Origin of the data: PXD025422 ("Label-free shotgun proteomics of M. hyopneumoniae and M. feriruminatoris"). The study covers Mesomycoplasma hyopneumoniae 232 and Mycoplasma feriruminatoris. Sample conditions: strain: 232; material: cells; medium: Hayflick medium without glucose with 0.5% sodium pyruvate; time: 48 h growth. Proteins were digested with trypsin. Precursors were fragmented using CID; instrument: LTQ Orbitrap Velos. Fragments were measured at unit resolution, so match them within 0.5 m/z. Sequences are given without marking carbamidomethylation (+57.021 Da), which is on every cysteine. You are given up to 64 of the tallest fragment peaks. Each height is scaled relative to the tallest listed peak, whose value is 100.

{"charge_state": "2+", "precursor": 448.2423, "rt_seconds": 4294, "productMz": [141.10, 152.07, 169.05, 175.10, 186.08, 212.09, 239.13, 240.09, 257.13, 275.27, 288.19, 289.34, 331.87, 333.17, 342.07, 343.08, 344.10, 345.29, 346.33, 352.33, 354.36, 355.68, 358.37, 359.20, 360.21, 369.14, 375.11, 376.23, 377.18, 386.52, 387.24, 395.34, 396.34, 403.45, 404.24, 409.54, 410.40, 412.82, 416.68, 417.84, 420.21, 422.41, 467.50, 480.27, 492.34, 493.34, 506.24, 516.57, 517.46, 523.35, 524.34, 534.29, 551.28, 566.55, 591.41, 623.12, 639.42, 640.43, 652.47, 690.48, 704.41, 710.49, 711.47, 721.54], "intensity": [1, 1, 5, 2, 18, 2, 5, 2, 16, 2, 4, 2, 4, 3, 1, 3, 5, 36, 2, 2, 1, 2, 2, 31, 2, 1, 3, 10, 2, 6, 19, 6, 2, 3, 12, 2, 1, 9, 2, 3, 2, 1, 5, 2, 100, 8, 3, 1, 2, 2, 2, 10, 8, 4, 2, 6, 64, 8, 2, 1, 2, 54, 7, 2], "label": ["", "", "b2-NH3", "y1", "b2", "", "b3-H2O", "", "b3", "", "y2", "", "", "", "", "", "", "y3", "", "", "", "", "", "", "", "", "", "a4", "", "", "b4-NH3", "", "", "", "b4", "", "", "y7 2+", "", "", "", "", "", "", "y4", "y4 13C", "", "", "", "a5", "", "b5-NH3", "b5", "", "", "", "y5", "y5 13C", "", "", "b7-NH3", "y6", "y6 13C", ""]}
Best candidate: ANAFFGLR
Probability correct: 0.99
PTMs: none
Elemental formula: C42H62N12O10
Calculated mass: 894.4712 Da
Precursor mass error: -1.3 ppm
Bond coverage: 7 of 7
Taxon: Mesomycoplasma hyopneumoniae
Neutral mass: 894.470 Da